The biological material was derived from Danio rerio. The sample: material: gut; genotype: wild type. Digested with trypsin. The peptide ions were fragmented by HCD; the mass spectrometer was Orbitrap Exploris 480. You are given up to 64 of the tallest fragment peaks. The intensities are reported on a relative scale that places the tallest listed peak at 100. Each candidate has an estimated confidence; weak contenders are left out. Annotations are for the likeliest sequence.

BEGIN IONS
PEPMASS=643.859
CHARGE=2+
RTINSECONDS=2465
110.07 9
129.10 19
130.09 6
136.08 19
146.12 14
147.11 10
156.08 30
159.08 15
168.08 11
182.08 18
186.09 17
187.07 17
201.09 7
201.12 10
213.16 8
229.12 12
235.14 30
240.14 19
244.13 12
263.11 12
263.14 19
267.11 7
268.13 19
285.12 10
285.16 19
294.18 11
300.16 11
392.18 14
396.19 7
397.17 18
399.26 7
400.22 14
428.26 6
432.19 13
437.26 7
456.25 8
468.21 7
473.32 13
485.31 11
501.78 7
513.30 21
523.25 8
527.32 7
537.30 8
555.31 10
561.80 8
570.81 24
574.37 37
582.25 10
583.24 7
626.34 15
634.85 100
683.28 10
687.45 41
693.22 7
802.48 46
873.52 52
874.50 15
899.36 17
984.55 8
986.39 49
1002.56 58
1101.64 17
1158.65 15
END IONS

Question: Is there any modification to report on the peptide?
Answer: No reportable modification.

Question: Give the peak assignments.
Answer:
147.11,y(1)+
473.32,y(4)+
574.37,y(5)+
687.45,y(6)+
802.48,y(7)+
873.52,y(8)+
437.26,y(8)++
1002.56,y(9)+
501.78,y(9)++
1158.65,y(11)+
186.09,b(2)+
285.16,b(3)+
570.81,b(11)++
129.10,y(1)-H2O+
130.09,y(1)-NH3+
428.26,y(8)-H2O++
984.55,y(9)-H2O+
168.08,b(2)-H2O+
268.13,b(3)-NH3+
396.19,b(4)-H2O+
397.17,b(4)-NH3+
468.21,b(5)-NH3+
582.25,b(6)-H2O+
583.24,b(6)-NH3+
561.80,b(11)-H2O++
634.85,precursor-H2O++
159.08,int. TG
201.09,int. EA
201.12,int. VE-CO
229.12,int. VE

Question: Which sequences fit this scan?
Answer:
- QGVEADITGLRK [99%]
Another precursor seems to contribute: DAISSEC[+57.0215]GGDFK, 2+, precursor 643.27. Ions: b(2)+ 187.07, y(2)+ 294.18, b(3)+ 300.16, y(5)+ 523.25, y(6)+ 683.28, y(8)+ 899.36, y(9)+ 986.39